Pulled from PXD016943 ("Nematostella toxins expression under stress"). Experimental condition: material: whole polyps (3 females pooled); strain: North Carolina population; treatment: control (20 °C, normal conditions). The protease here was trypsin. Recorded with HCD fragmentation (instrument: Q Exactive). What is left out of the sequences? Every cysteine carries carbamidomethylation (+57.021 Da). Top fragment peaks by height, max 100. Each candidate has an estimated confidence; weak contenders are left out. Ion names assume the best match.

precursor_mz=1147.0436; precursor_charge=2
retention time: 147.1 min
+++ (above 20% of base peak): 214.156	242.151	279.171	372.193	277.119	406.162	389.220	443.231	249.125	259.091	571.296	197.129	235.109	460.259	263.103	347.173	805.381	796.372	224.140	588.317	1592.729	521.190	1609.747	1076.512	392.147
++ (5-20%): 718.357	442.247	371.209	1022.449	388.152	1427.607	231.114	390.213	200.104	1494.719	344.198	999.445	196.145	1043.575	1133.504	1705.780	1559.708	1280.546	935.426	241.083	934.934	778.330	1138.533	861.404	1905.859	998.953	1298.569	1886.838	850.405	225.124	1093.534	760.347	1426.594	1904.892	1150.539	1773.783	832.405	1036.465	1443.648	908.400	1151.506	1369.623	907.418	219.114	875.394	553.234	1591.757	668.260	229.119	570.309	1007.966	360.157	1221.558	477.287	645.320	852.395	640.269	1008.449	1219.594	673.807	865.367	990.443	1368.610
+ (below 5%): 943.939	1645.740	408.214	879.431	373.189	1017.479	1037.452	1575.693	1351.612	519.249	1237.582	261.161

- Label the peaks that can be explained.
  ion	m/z
a2	214.156
b2	242.151
y2	279.171
b3-NH3	372.193
internal FE	277.119
internal FEE	406.162
b3	389.220
b4-NH3	443.231
internal FE-CO	249.125
internal EE	259.091
b5-NH3	571.296
internal FD-CO	235.109
b4	460.259
internal FD	263.103
internal FAQ	347.173
b15(2+)	805.381
b15-H2O(2+)	796.372
b2-H2O	224.140
b5	588.317
b15-NH3	1592.729
internal DFEE	521.190
b15	1609.747
b9-NH3	1076.512
internal DFE	392.147
b6-NH3	718.357
b4-H2O	442.247
b3-H2O	371.209
internal FEE-H2O	388.152
internal AQ	200.104
b14	1494.719
b18-NH3(2+)	999.445
b10-NH3	1133.504
y15	1705.780
internal EE-H2O	241.083
b17-NH3(2+)	934.934
parent-NH3(2+)	1138.533
b18-H2O(2+)	998.953
y17-H2O	1886.838
b7	850.405
b2-NH3	225.124
b9	1093.534
y17	1904.892
b10	1150.539
b7-H2O	832.405
y13	1443.648
y16-H2O(2+)	908.400
internal FA	219.114
internal FEEF	553.234
b15-H2O	1591.757
internal LD	229.119
b5-H2O	570.309
b18(2+)	1007.966
b11-H2O	1219.594
y17-H2O(2+)	943.939
y3	408.214
y18-H2O(2+)	1017.479
y4-H2O	519.249
b11	1237.582
y2-H2O	261.161

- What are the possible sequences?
  QLFAQFDKDGSGSLDFEEFL
Chance of being right: 99%